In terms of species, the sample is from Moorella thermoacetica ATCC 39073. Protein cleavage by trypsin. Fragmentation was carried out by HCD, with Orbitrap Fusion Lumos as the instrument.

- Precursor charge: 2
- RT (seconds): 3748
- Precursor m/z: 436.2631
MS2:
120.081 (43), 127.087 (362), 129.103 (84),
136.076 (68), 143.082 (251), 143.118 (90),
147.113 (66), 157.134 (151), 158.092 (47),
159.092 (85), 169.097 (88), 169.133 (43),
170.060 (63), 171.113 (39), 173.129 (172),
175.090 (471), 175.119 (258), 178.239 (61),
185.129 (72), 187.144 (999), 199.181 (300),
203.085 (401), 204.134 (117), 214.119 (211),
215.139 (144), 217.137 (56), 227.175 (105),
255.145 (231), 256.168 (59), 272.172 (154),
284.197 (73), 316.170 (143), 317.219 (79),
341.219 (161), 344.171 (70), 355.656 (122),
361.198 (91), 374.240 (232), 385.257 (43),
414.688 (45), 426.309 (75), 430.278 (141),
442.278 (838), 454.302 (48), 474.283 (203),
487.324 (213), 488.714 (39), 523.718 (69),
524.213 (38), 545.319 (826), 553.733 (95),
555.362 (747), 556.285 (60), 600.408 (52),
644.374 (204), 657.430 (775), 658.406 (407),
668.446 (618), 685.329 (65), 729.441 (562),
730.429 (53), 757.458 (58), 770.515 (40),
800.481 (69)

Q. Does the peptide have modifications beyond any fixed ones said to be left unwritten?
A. No modifications to list.

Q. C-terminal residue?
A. It is arginine (R).

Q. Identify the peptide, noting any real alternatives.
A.
  AAALALWR 0.99

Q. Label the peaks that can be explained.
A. 175.119: y1 | 361.198: y2 | 474.283: y3 | 545.319: y4 | 658.406: y5 | 729.441: y6 | 800.481: y7 | 143.082: b2 | 214.119: b3 | 158.092: y1-17 | 344.171: y2-17 | 159.092: immonium W
Apparently also in the isolation window: TLGIIGLGK (2+, m/z 436.28): 147.113: y1 | 204.134: y2 | 215.139: b2 | 317.219: y3 | 374.240: y4 | 487.324: y5 | 600.408: y6 | 657.430: y7 | 770.515: y8